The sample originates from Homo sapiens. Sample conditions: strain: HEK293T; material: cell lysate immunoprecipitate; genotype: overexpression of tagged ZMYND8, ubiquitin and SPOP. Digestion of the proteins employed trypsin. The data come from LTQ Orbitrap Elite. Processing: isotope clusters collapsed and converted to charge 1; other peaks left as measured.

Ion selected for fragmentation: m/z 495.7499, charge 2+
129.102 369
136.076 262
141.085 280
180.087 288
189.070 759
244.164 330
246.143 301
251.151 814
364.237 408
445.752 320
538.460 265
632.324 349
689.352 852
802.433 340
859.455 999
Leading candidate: MGADLLGSVQ (prob. 0.45)
Ions assigned:
mz,ion
189.070,b2
246.143,y2
802.433,y8
859.455,y9